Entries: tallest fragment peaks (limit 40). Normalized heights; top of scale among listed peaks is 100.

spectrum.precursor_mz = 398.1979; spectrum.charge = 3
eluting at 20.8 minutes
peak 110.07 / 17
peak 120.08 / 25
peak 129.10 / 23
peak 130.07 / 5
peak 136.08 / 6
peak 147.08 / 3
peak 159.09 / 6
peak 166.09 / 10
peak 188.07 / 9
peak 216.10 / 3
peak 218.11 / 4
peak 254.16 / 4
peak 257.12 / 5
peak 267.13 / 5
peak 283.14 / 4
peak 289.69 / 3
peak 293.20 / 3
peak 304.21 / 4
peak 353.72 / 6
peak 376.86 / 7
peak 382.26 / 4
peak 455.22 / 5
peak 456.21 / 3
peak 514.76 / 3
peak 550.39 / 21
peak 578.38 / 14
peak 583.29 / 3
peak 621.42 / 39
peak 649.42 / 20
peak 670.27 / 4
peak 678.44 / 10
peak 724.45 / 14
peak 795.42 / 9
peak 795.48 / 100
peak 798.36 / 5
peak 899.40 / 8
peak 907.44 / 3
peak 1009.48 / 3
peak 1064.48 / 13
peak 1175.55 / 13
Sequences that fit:
* KTNEHGMKTF (confidence 99%)
Mass error: +1.0 ppm
Cleavages seen: 5 of 9
Measured neutral mass: 1191.572 Da
Labelled peaks: imm. H = 110.07, imm. F = 120.08, y1 = 166.09, y2 = 267.13, y5-H2O^2 = 283.14, b4-NH3 = 456.21, y5 = 583.29, b7 = 798.36, b9-H2O = 1009.48, y9 = 1064.48

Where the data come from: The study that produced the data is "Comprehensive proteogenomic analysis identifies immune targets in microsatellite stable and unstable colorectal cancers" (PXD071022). The biological source of the sample is Homo sapiens. Recorded for this sample: material: primary tumor tissue (colon); clinical group: colorectal adenocarcinoma; extract: HLA class I peptides (W6/32 immunoprecipitation). Proteolytic digestion was not part of the sample preparation. Instrument used: Orbitrap Ascend.